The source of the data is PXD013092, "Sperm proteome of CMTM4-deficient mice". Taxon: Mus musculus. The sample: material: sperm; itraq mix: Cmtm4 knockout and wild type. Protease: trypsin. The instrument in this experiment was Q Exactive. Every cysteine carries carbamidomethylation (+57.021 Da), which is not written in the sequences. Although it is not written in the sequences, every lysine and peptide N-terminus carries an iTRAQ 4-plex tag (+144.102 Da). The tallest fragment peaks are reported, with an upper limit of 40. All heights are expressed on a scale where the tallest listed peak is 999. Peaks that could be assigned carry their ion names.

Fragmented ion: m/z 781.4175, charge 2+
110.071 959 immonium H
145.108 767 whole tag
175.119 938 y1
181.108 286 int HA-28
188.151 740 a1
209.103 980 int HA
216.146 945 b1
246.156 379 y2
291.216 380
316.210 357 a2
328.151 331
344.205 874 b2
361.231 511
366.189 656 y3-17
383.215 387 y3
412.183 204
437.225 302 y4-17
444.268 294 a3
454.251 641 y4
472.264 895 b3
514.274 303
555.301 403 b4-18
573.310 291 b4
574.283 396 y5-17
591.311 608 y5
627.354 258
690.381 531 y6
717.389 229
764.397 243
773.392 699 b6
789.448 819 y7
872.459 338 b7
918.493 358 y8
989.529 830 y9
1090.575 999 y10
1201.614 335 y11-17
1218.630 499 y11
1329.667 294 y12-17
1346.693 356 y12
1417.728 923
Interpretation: AQQTAEVVHAHAR
Confidence: 99%
Modifications: only the fixed ones
Theoretical neutral mass: 1560.8243 Da
Explained intensity: 84%
Bonds covered: 12 of 12
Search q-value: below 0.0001
Taxon: Mus musculus
Observed mass: 1560.820 Da
Order not shown by the fragments: none